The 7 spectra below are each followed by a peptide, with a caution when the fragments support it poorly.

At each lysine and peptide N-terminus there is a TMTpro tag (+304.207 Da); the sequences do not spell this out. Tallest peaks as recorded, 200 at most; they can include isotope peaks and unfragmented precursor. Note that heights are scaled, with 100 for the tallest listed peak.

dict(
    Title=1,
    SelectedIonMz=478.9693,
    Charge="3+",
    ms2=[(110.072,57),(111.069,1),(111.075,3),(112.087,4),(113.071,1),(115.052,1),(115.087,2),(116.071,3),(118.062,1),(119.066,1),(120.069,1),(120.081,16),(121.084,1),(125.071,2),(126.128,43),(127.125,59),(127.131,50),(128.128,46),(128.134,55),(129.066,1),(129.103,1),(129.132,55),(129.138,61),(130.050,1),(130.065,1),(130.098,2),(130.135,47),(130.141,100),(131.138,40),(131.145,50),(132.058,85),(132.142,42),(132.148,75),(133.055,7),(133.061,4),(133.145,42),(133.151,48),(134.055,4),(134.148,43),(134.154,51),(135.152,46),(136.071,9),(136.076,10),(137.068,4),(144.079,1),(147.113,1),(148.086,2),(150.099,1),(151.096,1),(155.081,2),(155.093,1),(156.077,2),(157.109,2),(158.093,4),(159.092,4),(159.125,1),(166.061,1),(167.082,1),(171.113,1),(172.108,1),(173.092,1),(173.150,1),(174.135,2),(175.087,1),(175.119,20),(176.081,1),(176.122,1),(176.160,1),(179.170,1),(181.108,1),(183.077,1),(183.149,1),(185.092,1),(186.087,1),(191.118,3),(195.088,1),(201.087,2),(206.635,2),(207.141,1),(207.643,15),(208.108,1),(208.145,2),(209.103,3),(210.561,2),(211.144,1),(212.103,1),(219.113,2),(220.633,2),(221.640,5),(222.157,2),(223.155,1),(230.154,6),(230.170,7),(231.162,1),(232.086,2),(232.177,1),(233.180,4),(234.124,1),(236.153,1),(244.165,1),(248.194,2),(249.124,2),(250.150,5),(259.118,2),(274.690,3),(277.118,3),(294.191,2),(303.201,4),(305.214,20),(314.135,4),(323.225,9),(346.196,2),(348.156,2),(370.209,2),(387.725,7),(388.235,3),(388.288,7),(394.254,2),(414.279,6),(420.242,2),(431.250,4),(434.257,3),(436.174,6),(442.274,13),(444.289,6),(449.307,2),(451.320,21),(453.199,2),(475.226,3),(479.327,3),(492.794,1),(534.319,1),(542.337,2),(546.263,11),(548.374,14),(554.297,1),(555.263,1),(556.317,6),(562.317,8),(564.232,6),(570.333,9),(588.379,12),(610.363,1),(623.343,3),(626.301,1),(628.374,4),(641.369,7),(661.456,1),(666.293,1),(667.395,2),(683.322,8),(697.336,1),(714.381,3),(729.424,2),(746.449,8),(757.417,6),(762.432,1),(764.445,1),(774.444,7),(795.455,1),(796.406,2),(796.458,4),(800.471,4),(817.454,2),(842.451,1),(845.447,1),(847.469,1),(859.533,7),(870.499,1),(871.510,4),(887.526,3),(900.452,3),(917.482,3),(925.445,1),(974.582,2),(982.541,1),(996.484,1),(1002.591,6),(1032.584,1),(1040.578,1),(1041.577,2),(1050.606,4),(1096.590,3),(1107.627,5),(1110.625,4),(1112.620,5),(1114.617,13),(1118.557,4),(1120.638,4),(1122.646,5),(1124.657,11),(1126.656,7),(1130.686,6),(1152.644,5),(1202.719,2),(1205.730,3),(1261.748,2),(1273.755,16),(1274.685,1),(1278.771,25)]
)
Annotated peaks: no assignments
What it could be: unidentified

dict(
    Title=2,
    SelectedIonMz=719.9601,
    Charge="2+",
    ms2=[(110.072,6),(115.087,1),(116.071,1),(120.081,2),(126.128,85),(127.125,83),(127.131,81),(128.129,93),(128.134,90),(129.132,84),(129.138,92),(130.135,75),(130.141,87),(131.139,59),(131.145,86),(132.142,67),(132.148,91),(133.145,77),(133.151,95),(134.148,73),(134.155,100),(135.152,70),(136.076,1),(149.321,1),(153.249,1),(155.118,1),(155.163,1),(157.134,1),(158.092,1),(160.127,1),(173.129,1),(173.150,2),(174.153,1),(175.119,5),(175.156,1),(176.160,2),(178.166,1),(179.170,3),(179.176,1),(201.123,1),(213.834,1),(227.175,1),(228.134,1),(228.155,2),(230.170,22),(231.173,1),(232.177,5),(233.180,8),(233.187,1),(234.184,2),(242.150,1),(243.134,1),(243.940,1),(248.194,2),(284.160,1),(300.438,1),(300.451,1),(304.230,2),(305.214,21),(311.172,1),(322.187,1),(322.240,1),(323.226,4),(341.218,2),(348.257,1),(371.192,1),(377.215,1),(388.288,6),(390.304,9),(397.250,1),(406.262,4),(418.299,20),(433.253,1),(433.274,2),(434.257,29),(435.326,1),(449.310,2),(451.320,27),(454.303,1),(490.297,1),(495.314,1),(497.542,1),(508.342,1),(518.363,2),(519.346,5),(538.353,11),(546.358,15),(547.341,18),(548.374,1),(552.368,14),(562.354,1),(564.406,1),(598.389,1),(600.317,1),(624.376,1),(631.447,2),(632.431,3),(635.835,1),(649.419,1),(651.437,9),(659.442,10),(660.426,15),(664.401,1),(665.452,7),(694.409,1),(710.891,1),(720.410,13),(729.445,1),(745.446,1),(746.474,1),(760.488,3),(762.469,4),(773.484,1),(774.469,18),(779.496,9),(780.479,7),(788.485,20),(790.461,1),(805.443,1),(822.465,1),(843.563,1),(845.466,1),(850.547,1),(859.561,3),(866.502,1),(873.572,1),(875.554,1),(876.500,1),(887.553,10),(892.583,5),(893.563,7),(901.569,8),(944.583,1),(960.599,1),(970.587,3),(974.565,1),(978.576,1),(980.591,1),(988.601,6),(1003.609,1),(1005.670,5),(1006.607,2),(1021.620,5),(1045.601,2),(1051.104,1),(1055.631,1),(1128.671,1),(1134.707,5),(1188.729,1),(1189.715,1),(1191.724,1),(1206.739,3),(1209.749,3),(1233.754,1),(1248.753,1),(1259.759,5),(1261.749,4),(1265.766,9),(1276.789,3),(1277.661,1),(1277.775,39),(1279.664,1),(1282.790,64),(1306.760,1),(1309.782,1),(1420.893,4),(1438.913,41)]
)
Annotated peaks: 451.320: y1 +K; 552.368: y2 +T; 665.452: y3 +L; 779.496: y4 +N; 892.583: y5 +L; 1005.670: y6 +L; 434.257: b1 +E; 547.341: b2 +L; 660.426: b3 +L; 774.469: b4 +N; 887.553: b5 +L; 988.601: b6 +T; 762.469: y4-NH3; 875.554: y5-NH3; 970.587: b6-H2O; 406.262: a1; 519.346: a2; 632.431: a3; 746.474: a4; 859.561: a5; 960.599: a6; 1438.913: precursor; 341.218: internal-LLN; 454.303: internal-LLNL; 305.214: tag ion; 126.128: reporter ion; 127.125: reporter ion; 127.131: reporter ion; 128.129: reporter ion; 128.134: reporter ion; 129.132: reporter ion; 129.138: reporter ion; 130.135: reporter ion; 130.141: reporter ion; 131.139: reporter ion; 131.145: reporter ion; 132.142: reporter ion; 132.148: reporter ion; 133.145: reporter ion; 133.151: reporter ion; 134.148: reporter ion; 134.155: reporter ion; 135.152: reporter ion
What it could be:
  ELLNLTK | likely, 80%
  ELLQLSK | long shot, 5%
Further peaks fit a co-eluting peptide: LQLELSK [z=2] - 538.353: y2; 546.358: b2; 651.437: y3; 659.442: b3; 780.479: y4; 788.485: b4; 893.563: y5; 901.569: b5; 1021.620: y6

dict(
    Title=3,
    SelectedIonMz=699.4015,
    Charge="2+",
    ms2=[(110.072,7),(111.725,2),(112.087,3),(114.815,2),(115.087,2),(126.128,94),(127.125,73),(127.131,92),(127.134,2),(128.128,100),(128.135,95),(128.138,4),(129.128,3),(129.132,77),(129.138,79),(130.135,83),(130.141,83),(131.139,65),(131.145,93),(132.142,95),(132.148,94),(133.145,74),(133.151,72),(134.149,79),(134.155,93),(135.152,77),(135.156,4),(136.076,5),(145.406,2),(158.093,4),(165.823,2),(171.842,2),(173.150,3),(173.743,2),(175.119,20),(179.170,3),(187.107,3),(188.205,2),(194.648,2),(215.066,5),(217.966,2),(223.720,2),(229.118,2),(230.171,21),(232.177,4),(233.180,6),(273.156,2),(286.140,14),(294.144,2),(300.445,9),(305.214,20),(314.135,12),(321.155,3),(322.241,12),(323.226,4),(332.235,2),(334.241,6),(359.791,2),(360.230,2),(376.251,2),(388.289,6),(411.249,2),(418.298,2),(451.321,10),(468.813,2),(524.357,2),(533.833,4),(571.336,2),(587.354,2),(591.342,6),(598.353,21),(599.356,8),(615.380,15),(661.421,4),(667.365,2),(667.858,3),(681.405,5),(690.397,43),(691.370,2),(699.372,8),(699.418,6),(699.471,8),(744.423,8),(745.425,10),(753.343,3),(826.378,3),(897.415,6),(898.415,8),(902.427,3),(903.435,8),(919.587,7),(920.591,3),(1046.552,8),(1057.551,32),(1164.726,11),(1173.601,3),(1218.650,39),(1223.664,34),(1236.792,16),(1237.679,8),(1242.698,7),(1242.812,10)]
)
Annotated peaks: no assignments
What it could be: not identified

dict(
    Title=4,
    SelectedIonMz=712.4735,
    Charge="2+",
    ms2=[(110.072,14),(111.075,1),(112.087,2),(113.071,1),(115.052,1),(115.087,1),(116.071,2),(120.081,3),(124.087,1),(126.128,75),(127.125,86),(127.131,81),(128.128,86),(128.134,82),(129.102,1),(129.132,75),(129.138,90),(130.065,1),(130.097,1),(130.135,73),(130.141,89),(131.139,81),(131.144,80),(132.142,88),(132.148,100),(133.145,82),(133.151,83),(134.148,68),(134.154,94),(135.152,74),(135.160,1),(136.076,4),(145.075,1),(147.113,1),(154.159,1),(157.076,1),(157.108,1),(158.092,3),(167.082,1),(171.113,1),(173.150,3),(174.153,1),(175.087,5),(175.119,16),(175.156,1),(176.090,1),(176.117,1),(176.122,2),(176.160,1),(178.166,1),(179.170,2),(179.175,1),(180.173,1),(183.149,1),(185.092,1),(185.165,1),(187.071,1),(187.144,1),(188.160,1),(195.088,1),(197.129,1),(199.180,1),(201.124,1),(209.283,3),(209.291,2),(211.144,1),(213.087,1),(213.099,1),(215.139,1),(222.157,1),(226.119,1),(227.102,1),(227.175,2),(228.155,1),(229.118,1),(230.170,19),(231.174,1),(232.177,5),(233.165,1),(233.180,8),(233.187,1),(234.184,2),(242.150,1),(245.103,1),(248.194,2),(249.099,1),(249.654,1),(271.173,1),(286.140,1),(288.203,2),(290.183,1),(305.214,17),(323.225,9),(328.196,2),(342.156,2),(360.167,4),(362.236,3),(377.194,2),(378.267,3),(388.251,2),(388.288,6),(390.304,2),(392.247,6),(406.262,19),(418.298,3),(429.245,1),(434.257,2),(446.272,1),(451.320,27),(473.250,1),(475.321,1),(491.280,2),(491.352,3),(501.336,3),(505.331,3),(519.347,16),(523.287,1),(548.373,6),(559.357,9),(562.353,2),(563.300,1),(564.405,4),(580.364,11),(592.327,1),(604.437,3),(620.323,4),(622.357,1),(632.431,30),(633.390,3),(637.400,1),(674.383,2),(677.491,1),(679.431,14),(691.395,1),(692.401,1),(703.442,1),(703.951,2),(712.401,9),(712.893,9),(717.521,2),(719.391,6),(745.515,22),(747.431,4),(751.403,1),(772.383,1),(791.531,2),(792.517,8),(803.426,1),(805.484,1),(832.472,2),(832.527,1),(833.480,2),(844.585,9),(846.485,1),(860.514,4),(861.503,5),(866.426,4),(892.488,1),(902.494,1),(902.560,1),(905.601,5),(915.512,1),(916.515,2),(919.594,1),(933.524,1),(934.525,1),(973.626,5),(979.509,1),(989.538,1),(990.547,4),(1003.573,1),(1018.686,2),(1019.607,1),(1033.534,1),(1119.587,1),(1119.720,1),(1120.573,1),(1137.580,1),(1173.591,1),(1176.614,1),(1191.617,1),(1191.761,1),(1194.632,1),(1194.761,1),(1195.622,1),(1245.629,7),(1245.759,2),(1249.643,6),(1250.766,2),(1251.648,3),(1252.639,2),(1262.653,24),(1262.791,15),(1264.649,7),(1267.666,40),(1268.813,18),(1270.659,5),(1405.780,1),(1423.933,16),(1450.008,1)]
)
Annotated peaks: 451.320: y1 +K; 679.431: y3 +LD; 792.517: y4 +I; 905.601: y5 +I; 1018.686: y6 +I; 406.262: b1 +T; 519.347: b2 +I; 632.431: b3 +I; 745.515: b4 +I; 973.626: b6 +LD; 388.251: y4-NH3^2+; 501.336: b2-H2O; 378.267: a1; 491.352: a2; 604.437: a3; 717.521: a4; 1423.933: precursor; 305.214: tag ion; 126.128: reporter ion; 127.125: reporter ion; 127.131: reporter ion; 128.128: reporter ion; 128.134: reporter ion; 129.132: reporter ion; 129.138: reporter ion; 130.135: reporter ion; 130.141: reporter ion; 131.139: reporter ion; 131.144: reporter ion; 132.142: reporter ion; 132.148: reporter ion; 133.145: reporter ion; 133.151: reporter ion; 134.148: reporter ion; 134.154: reporter ion; 135.152: reporter ion; 135.160: reporter ion
What it could be:
  TIIILDK | likely, 70%

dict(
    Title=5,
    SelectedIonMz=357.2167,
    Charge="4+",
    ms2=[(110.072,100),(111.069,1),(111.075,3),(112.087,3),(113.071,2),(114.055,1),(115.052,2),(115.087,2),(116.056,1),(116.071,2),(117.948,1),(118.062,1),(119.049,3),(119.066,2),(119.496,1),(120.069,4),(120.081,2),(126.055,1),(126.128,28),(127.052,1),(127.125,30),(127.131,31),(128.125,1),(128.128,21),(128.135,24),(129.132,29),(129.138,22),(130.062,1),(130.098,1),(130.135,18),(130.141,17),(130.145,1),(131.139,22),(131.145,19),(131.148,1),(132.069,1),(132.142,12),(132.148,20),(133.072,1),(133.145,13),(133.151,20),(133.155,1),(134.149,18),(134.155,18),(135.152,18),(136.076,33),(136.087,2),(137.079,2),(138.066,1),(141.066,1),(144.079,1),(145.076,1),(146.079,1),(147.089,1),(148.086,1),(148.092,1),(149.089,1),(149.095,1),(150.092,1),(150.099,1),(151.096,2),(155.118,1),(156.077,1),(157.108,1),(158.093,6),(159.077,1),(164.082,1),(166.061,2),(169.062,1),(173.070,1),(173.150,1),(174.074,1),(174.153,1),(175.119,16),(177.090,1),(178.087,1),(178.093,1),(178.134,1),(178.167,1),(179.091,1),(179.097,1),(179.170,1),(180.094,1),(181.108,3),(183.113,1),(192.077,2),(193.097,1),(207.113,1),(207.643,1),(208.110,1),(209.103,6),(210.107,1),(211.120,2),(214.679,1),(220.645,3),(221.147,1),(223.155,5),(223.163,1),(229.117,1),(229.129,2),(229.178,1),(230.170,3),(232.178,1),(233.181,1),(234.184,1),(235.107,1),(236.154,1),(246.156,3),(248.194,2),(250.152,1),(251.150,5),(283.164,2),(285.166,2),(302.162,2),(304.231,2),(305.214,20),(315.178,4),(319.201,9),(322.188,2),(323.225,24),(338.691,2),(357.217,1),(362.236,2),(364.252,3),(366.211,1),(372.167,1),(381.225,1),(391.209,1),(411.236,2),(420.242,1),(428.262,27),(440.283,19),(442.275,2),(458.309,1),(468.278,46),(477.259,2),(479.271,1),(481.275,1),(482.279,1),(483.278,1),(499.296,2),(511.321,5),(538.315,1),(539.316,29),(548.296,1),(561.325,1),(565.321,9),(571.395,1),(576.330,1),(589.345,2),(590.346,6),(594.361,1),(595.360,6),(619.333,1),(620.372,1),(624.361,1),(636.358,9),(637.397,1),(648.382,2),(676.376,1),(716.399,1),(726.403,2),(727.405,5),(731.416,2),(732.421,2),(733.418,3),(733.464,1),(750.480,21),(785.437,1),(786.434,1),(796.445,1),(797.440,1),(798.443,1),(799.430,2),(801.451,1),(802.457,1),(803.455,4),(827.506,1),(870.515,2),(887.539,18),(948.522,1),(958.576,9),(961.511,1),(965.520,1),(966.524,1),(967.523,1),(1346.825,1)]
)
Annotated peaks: no assignments
What it could be: unidentified

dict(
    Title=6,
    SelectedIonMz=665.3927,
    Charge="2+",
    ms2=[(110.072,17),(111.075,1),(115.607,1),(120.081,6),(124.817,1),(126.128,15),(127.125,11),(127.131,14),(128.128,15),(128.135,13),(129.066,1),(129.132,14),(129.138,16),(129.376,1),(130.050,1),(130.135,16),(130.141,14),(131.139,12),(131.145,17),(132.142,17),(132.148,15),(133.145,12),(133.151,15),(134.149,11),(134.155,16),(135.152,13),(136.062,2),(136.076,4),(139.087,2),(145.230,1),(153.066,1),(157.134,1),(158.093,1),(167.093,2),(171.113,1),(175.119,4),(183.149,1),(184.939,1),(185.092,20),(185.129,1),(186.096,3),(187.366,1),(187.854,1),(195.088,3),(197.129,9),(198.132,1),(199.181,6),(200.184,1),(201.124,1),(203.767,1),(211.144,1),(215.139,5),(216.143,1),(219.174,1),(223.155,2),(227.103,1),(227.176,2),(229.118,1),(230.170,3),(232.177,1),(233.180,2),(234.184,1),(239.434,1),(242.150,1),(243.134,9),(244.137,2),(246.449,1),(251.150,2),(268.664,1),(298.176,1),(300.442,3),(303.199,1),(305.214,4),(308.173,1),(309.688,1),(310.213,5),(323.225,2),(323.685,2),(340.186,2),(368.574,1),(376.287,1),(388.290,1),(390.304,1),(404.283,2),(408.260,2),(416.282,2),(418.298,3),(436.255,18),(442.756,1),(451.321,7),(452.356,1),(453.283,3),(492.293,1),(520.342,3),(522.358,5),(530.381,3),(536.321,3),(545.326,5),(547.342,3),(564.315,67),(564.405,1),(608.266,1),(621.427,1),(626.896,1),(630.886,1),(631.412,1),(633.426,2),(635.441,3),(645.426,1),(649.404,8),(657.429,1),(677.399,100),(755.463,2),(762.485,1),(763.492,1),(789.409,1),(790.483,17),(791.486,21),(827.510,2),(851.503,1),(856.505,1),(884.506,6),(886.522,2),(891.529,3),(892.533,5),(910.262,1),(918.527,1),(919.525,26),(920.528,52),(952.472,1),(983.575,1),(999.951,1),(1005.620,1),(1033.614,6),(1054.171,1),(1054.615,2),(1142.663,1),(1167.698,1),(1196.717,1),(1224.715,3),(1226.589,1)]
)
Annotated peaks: no assignments
What it could be: unknown

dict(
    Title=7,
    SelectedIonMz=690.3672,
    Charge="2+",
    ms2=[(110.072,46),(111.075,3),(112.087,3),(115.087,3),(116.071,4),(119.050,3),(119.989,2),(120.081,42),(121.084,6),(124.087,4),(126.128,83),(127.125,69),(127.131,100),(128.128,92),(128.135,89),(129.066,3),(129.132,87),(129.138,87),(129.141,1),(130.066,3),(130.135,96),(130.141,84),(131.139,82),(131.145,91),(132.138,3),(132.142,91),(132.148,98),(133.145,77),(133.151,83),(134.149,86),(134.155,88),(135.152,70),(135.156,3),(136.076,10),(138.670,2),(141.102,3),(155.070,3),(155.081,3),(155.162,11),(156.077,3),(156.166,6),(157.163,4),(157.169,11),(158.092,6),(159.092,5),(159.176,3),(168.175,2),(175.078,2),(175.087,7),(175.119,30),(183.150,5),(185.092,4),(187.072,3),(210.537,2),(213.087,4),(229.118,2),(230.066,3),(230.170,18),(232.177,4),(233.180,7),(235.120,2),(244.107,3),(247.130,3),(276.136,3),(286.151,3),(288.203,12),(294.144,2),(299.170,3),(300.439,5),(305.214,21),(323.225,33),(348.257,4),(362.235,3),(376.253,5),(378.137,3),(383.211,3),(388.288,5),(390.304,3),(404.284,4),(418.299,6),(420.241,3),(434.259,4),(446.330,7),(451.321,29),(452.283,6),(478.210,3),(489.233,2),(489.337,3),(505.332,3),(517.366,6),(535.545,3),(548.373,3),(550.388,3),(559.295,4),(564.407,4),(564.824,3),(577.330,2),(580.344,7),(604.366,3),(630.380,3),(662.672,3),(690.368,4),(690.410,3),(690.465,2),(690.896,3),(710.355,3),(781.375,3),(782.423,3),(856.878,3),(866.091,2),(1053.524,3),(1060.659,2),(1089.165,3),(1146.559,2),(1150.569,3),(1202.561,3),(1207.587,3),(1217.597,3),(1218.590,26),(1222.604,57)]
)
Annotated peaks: no assignments
What it could be: no confident match

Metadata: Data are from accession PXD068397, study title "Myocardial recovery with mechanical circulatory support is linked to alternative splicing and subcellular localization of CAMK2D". Source species: Homo sapiens. Digested with trypsin. The data come from Q Exactive HF-X. Fragment m/z values are singly charged equivalents where a charge could be assigned, and as recorded otherwise.